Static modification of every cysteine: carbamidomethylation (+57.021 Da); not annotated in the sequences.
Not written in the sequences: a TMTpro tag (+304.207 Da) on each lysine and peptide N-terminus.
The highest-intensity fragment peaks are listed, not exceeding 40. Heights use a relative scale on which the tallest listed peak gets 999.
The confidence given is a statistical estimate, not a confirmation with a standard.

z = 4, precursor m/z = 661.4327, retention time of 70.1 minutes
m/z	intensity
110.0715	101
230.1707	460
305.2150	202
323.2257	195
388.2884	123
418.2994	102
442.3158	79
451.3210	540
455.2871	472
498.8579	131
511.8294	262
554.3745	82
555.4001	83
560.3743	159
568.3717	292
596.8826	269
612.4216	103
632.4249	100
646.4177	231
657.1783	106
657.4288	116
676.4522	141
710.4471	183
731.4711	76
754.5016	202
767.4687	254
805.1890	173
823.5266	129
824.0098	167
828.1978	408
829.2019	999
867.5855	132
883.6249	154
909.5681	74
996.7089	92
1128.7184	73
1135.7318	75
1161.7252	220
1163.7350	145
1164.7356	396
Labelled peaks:
451.3210  y1 +K
883.6249  y2 +K
442.3158  y2 2+
996.7089  y3 +L
498.8579  y3 2+
555.4001  y4 2+ +L
612.4216  y5 2+ +N
676.4522  y6 2+ +Q
754.5016  y8 2+ +GV
867.5855  y10 2+ +LI
909.5681  b3 +GKD
455.2871  b3 2+
511.8294  b4 2+ +L
1135.7318  b5 +I
568.3717  b5 2+
596.8826  b6 2+ +G
646.4177  b7 2+ +V
710.4471  b8 2+ +Q
767.4687  b9 2+ +N
824.0098  b10 2+ +L
731.4711  b12 3+ +LK
657.1783  prec-NH3 4+
305.2150  tag ion
657.4288  prec-NH3 4+ isotope
What it could be: {"GKDLIGVQNLLKK": "99%"}
Molecular formula: C96[13C]28H216N22[15N]8O30 | Cleavages seen: 10 of 12 | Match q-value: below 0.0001 | From protein: Spectrin alpha chain, non-erythrocytic 1 (Sptan1, P16546) | Residues: 813-825 | Order taken from the database: G1-D3

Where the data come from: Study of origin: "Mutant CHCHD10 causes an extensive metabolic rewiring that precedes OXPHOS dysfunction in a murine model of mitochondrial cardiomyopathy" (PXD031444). Species sampled: Mus musculus. The sample: material: heart. Digestion: trypsin. Data were collected with HCD fragmentation on Orbitrap Fusion Lumos.